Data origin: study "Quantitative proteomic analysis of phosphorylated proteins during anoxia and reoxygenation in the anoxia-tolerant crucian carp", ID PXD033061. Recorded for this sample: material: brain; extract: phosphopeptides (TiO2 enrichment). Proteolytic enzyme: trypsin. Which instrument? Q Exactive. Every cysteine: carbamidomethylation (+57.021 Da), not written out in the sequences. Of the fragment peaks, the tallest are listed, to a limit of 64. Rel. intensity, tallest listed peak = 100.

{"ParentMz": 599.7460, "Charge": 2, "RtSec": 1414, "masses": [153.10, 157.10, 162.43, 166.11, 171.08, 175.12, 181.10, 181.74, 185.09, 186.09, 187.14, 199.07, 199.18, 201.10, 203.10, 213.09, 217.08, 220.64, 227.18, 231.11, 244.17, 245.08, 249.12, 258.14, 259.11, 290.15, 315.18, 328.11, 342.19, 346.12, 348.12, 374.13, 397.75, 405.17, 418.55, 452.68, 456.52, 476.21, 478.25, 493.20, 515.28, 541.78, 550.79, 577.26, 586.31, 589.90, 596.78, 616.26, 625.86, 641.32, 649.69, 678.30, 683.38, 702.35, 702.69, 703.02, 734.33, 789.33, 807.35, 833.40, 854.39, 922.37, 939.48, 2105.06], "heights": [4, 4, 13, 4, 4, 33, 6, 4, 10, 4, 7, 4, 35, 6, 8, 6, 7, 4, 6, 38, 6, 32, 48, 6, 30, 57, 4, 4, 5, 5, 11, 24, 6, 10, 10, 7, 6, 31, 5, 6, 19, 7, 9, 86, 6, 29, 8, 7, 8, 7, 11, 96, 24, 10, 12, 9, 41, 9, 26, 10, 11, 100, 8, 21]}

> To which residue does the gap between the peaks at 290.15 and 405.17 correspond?
Gap: 115.02 | Match: aspartate (D) | Residue mass: 115.03

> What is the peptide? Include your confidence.
EFDETTADDR
Certainty: secure
Other possibilities: none found

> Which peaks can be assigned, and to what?
  175.12 y1
  185.09 internal-TT-H2O
  203.10 internal-TT
  217.08 internal-DE-CO
  245.08 internal-DE
  249.12 a2
  259.11 b2-H2O
  290.15 y2
  328.11 internal-DET-H2O
  346.12 internal-DET
  374.13 b3-H2O
  405.17 y3
  452.68 y8-H2O 2+
  476.21 y4
  577.26 y5
  678.30 y6
  789.33 y7-H2O
  807.35 y7
  922.37 y8

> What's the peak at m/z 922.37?
The annotation at m/z 922.37 is y8, which stands for the last 8 residues (DETTADDR), charge 1+.

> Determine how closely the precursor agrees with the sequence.
theoretical_mz=599.7466; error=-0.9 ppm.

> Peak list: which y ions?
y1, y2, y3, y4, y5, y6, y7 and y8.